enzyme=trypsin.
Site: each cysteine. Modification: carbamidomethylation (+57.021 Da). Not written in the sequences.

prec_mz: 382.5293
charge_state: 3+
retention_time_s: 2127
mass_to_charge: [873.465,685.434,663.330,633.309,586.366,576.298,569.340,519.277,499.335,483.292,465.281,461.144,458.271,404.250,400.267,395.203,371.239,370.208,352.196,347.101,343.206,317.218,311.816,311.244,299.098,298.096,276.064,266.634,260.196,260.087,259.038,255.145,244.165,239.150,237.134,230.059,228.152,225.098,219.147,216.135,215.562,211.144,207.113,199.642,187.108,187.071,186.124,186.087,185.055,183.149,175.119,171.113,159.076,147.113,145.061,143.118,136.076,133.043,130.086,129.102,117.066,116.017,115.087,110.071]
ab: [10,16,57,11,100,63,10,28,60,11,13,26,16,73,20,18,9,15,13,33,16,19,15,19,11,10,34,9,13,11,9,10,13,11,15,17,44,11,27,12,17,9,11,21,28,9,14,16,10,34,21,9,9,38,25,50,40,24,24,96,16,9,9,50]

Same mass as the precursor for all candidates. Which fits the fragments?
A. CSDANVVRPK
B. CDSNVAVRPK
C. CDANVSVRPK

Candidate C. Compare the matched b and y ions: 4 for A, 5 for B and 9 for C.

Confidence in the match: 0.99
Identified fragments:
129.102  y1-H2O
130.086  y1-NH3
133.043  a1
147.113  y1
244.165  y2
276.064  b2
343.206  int. SVR
347.101  b3
400.267  y3
461.144  b4
499.335  y4
569.340  y5-NH3
586.366  y5
685.434  y6